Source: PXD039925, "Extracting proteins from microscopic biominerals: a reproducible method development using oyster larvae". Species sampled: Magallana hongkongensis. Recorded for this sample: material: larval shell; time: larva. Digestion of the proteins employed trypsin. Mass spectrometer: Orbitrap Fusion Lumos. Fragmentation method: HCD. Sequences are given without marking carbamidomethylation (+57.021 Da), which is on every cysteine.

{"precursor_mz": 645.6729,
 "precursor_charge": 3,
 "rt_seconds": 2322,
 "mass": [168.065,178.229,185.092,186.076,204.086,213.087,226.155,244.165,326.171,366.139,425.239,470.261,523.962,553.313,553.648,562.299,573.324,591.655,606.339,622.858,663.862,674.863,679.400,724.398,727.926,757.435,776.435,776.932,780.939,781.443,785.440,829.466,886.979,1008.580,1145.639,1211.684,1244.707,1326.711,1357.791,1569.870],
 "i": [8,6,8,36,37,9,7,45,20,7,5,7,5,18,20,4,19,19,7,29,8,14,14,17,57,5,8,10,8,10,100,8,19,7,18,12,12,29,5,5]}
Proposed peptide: DPIVHARPIT(O-HexNAc1Hex1)PEPK (probable)
Modified residues: O-linked sugar of composition HexNAc1Hex1 on T10 | Formula: C85H139N21O30 | Monoisotopic mass: 1933.9997 Da | Mass error: -1.4 ppm | Matched intensity: 80% | Bond coverage: 8 of 13 | Observed mass: 1933.997 Da | Stretches of unproven order: A6-R7, P8-T10, P11-E12, P13-K14
Identified fragments:
244.165 → y2
470.261 → y4
781.443 → y7
1008.580 → y9
1145.639 → y10
573.324 → y10²⁺
1244.707 → y11
622.858 → y11²⁺
1357.791 → y12
679.400 → y12²⁺
727.926 → y13²⁺
213.087 → b2
326.171 → b3
425.239 → b4
562.299 → b5
1326.711 → b12
663.862 → b12²⁺
226.155 → y2-H2O
185.092 → a2
168.065 → oxonium HexNAc-2H2O
186.076 → oxonium HexNAc-H2O
204.086 → oxonium HexNAc
366.139 → oxonium HexHexNAc
523.962 → Y0³⁺
591.655 → Y1³⁺
785.440 → Y0²⁺
886.979 → Y1²⁺
1569.870 → Y0